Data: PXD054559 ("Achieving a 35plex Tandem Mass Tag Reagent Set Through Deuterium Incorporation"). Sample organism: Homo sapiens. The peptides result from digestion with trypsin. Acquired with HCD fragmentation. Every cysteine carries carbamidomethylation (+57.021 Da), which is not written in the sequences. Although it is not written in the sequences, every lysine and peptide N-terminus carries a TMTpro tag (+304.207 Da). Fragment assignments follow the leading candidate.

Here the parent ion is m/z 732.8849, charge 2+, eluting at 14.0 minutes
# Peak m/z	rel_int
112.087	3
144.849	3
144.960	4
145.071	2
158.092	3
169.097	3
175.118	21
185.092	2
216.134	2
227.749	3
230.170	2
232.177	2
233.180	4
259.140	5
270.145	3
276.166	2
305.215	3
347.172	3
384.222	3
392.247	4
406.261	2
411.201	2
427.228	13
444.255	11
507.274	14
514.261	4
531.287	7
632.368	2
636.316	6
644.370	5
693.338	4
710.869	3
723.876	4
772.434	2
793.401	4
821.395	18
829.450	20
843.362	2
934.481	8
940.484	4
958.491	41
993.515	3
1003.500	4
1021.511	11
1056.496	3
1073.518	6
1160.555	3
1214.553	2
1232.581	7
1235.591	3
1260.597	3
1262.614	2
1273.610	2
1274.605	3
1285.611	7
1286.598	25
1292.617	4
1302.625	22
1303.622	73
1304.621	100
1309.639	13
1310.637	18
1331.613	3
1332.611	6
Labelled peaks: y1 +R 175.118; y2 +T 276.166; y4 +PA 444.255; y5 +S 531.287; y6 +L 644.370; y7 +Q 772.434; y8 +G 829.450; y9 +E 958.491; y10 +D 1073.518; b1 +S 392.247; b2 +D 507.274; b3 +E 636.316; b4 +G 693.338; b5 +Q 821.395; b6 +L 934.481; b7 +S 1021.511; y1-17 158.092; y2-17 259.140; y4-17 427.228; y5-17 514.261; y9-18 940.484; y10-17 1056.496; b7-18 1003.500; b10-17 1273.610; a5 793.401; a7 993.515; precursor-18(2+) 723.876; int. PAT 270.145; immonium R-17 112.087; whole tag 305.215
Possible sequences: {"SDEGQLSPATR": "very high, 99%"}
Precursor error: +0.8 ppm
Intensity explained: 42%
Cleavages seen: 9 of 10
Protein: Plectin (PLEC, Q15149)
Residues: 714-724
Organism: Homo sapiens
Observed mass: 1463.755 Da